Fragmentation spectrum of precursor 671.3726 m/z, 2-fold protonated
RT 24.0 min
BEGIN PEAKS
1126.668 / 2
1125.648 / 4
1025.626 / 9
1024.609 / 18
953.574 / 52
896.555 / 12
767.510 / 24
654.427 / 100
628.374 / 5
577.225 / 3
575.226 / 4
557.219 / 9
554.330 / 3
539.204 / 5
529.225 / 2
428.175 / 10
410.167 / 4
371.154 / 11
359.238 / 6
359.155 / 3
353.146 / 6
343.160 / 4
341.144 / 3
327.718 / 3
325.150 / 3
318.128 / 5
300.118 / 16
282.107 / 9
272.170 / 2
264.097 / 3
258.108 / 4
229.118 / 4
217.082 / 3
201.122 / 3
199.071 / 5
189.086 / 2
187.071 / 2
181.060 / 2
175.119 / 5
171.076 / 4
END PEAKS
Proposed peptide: ESTAGEIPVVAIR 0.99
Modified residues: none
Formula: C58H100N16O20
Calculated monoisotopic mass: 1340.7300 Da
Taxon: Homo sapiens
Observed mass: 1340.731 Da
Order not fixed by the main ion series: E1-S2, P8-V10, A11-I12
Annotation:
- y1, 175.119
- internal GE, 187.071
- a2, 189.086
- b2-H2O, 199.071
- b2, 217.082
- internal AGE, 258.108
- b3-H2O, 300.118
- b3, 318.128
- y6 2+, 327.718
- internal TAGE, 359.155
- y3, 359.238
- b4-H2O, 371.154
- b5-H2O, 428.175
- y11-H2O 2+, 554.330
- b6-H2O, 557.219
- b6, 575.226
- y6, 654.427
- y7, 767.510
- y8, 896.555
- y9, 953.574
- y10, 1024.609
- y11, 1125.648

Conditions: Sample: Homo sapiens. The sample: run type: fraction series; strain: Jurkat; material: cell lysate; extract: ubiquitinated peptides (COFRADIC enrichment); method: Q Exactive. Dissociation method: HCD.